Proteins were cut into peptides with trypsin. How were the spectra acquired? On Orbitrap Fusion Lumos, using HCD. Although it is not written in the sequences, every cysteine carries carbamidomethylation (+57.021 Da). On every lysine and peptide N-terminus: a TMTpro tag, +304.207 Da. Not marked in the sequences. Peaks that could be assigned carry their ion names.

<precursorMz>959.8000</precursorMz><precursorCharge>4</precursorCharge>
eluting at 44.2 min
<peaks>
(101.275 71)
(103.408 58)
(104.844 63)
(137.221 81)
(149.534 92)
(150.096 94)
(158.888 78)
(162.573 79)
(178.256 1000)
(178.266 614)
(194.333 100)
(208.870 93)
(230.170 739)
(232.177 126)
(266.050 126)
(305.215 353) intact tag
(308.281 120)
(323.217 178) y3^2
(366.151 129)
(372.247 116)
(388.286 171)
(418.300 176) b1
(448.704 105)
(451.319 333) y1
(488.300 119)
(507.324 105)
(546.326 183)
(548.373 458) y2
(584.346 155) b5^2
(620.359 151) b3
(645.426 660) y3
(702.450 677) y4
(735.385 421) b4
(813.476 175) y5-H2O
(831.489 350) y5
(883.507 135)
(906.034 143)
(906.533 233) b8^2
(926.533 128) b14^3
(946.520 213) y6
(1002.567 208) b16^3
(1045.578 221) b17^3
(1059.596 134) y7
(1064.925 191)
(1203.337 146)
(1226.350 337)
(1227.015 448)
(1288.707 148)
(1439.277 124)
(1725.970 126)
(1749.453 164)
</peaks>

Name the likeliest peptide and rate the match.
LSDDKPKDSKSEETLDEGPPK
Assignment confidence: almost certain, 99%
Alternative assignments: none

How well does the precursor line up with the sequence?
The theoretical m/z is 959.7956, which gives an error of +4.6 ppm.